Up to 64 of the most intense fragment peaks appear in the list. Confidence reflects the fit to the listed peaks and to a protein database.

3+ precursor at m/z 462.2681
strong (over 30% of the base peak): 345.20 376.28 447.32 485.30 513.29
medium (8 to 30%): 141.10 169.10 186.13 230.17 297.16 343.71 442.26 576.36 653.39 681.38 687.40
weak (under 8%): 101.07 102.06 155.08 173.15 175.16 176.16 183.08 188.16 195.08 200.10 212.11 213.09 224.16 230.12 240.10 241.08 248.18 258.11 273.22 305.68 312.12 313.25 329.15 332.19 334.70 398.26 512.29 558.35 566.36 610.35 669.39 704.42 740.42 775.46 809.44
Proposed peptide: (+229.16)-DPAPAQEAK(+229.16)
Reliability: 99%
Molecular formula: C55[13C]8H103N13[15N]2O19
Monoisotopic mass: 1383.7764 Da
Share of listed intensity explained: 89%
Bond coverage: 8 of 8
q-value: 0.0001
Source protein: Major membrane immunogen, membrane-anchored lipoprotein (Dhaf_1503, B8FP30)
Position in protein: 35-43
Taxon: Desulfitobacterium hafniense
Precursor neutral mass: 1383.782 Da
Stretches of unproven order: none
Peak labels:
- 101.07: Q immonium
- 102.06: E immonium
- 141.10: internal PA-28
- 169.10: internal PA
- 200.10: internal AQ
- 224.16: y2^2
- 230.12: internal QE-28
- 230.17: tag ion
- 240.10: internal QE-18
- 258.11: internal QE
- 297.16: internal PAQ
- 329.15: internal AQE
- 343.71: y4-18^2
- 345.20: b1
- 376.28: y1
- 442.26: b2
- 447.32: y2
- 485.30: a3
- 512.29: y8-17^2
- 513.29: b3
- 558.35: y3-18
- 576.36: y3
- 610.35: b4
- 653.39: a5
- 681.38: b5
- 687.40: y4-17
- 704.42: y4
- 775.46: y5
- 809.44: b6

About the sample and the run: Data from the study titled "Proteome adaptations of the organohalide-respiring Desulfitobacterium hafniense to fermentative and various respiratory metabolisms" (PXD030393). organism=Desulfitobacterium hafniense DCB-2. Recorded for this sample: strain: DCB-2; material: cells; extract: OFF-Gel peptide fraction; fraction: 01. Protease: trypsin. Setup: Orbitrap Fusion Lumos, HCD.